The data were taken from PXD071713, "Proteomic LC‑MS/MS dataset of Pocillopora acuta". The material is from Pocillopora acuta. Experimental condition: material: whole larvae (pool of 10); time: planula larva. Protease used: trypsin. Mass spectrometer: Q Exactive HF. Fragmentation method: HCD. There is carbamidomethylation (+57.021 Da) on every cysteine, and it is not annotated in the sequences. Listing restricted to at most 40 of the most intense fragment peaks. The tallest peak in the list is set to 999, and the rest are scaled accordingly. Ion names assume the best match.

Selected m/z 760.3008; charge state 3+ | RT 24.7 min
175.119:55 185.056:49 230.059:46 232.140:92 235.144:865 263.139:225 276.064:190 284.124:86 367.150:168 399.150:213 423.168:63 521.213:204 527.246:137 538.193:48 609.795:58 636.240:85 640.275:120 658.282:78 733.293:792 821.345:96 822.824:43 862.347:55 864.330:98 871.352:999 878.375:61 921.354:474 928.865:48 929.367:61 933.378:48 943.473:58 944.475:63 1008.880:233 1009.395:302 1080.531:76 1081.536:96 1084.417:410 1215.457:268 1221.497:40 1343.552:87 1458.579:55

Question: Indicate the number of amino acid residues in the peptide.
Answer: 19 residues in total.

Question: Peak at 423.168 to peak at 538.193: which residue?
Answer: Peak-to-peak difference 115.025; matches aspartate (D), residue mass 115.027.

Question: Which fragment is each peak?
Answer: y1 +R at 175.12; y2 +G at 232.14; y4 +CE at 521.21; y5 +D at 636.24; y6 +P at 733.29; y6++ at 367.15; y7 +M at 864.33; y8 +G at 921.35; y9 +Y at 1084.42; y10 +M at 1215.46; y11 +K at 1343.55; y12 +D at 1458.58; y14++ +GE at 822.82; y15++ +P at 871.35; y16++ +D at 928.87; y17++ +C at 1008.88; b2 +YV at 263.14; b3 +C at 423.17; b4 +D at 538.19; y15-H2O++ at 862.35; a2 at 235.14; CD internal at 276.06; PGE internal at 284.12; DPGE internal at 399.15; PGEDK internal at 527.25; PGEDKM internal at 658.28; y16++ iso1 at 929.37

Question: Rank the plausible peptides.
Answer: YVCDPGEDKMYGMPDCEGR
Confidence in the match: almost certain, 99%